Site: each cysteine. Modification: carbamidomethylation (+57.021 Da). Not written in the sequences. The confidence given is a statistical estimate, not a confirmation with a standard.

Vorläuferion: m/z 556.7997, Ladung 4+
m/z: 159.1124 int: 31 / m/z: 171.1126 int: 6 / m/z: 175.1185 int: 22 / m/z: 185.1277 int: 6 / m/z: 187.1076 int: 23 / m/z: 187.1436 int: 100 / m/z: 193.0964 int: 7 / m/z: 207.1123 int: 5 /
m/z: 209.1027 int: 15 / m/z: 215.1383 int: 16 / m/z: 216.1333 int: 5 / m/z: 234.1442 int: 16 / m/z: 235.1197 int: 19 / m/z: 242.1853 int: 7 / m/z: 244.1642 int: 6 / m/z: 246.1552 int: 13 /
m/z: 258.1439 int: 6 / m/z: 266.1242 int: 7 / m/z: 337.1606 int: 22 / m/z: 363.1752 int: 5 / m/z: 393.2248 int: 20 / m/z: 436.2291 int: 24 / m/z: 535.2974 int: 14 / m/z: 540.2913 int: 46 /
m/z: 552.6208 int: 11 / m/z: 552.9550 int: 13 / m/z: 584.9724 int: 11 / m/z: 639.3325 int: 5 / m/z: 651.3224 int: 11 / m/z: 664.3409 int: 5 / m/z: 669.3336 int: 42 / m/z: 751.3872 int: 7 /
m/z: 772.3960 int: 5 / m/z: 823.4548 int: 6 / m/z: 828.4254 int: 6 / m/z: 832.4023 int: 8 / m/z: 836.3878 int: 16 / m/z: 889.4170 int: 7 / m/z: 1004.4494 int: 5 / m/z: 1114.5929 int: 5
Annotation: 187.1436 (a2) | 215.1383 (b2) | 234.1442 (y2) | 552.9550 (y14(3+) isotope) | 552.6208 (y14(3+)) | 584.9724 (y15(3+)) | 751.3872 (y13-NH3(2+)) | 823.4548 (y7) | 828.4254 (y14(2+)) | 258.1439 (int SVA) | 363.1752 (int PHQ) | 1114.5929 (y10) | 216.1333 (y2-H2O) | 639.3325 (y11(2+))
Interpretation: TISVAPHQIYGPHDTLFLSK (probable, 90%)
Precursor mass error: +0.4 ppm
Intensity explained: 35%
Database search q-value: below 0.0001
From protein: 3-beta hydroxysteroid dehydrogenase/isomerase domain-containing protein (PTTT1_LOCUS23443, A0A8J9X4Z7)
Position in protein: 198-217
Precursor neutral mass: 2223.170 Da
Probably co-isolated: AHQVVEDGYEFFAR (3+), giving 175.1185 (y1) | 209.1027 (b2) | 246.1552 (y2) | 337.1606 (b3) | 393.2248 (y3) | 436.2291 (b4) | 535.2974 (b5) | 540.2913 (y4) | 664.3409 (b6) | 669.3336 (y5) | 832.4023 (y6) | 836.3878 (b8) | 889.4170 (y7) | 1004.4494 (y8)

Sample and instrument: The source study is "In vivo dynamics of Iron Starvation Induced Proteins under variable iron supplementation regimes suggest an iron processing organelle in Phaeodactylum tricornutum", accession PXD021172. The sample under study is from Phaeodactylum tricornutum. Recorded for this sample: material: cells. Protein cleavage by trypsin. The instrument was Q Exactive Plus.